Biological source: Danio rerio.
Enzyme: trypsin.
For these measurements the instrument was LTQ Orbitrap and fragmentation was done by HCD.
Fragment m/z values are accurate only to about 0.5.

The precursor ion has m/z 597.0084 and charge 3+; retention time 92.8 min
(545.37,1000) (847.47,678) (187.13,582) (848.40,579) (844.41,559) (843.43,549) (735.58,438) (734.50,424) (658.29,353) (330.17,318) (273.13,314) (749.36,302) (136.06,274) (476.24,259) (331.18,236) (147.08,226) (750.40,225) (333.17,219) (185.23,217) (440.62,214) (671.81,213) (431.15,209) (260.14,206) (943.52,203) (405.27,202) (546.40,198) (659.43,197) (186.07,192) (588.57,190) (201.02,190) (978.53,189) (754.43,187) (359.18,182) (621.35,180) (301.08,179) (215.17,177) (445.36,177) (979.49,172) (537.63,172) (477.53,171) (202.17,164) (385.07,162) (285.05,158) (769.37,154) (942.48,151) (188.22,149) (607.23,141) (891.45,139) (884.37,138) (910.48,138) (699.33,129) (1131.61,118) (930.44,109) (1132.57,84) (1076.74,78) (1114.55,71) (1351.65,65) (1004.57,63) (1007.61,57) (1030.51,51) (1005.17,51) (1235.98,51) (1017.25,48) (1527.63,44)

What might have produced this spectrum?
1. KLYESLLVGQLPDVSK (confidence 99%)

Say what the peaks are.
545.37 (y5) | 847.47 (b7) | 843.43 (y8) | 734.50 (b6) | 658.29 (y6) | 330.17 (y6^2) | 273.13 (y5^2) | 136.06 (imm Y) | 147.08 (y1) | 333.17 (y3) | 671.81 (b12^2) | 431.15 (y4-NH3) | 405.27 (b3) | 546.40 (y5 isotope) | 659.43 (y6 isotope) | 621.35 (b5) | 769.37 (y7-NH3 or b14-H2O^2) | 942.48 (y9) | 1131.61 (b10) | 1132.57 (b10 isotope) | 1114.55 (b10-NH3)